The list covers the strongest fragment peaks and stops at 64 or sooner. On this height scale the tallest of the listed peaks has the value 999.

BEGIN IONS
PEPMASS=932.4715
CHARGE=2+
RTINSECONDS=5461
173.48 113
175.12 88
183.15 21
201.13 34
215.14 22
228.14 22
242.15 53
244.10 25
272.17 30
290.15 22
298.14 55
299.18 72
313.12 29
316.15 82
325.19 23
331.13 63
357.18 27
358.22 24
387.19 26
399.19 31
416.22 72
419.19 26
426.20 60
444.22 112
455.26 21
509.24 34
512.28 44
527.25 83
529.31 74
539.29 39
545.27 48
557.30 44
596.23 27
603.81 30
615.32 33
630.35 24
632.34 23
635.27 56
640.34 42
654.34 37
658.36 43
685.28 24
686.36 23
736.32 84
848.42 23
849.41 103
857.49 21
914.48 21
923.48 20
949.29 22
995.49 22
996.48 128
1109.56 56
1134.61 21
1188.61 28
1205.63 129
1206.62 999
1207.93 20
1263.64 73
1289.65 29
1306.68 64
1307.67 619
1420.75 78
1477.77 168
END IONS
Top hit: LSDAGITPLFLTSQ[Deamidated]EDR
Assignment confidence: very high
Molecular formula: C81H130N20O30
Calculated mass: 1862.9262 Da
Mass error: +1.2 ppm
Share of listed intensity explained: 75%
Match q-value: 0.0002
Matched peaks:
ion	m/z
y1	175.12
y2	290.15
y3	419.19
y5	635.27
y6	736.32
y7	849.41
y8	996.48
y9	1109.56
y10	1206.62
y10 2+	603.81
y11	1307.67
y11 2+	654.34
y12	1420.75
y13	1477.77
b2	201.13
b3	316.15
b4	387.19
b5	444.22
b6	557.30
y10-H2O	1188.61
y11-H2O	1289.65
b3-H2O	298.14
b5-H2O	426.20
b6-H2O	539.29
b7-H2O	640.34
a5	416.22
a6	529.31
parent-H2O 2+	923.48
int. IT	215.14
int. AGI	242.15
int. DAG	244.10
int. GIT	272.17
int. SDAG	331.13
int. DAGI	357.18
int. PLF	358.22

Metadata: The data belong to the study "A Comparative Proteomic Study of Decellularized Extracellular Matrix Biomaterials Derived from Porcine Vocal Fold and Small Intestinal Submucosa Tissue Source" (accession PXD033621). Organism(s): Sus scrofa. Sample details: material: small intestinal submucosa; treatment: decellularized (commercial). Proteins were proteolysed with trypsin. Mass spectrometer used: Orbitrap Fusion.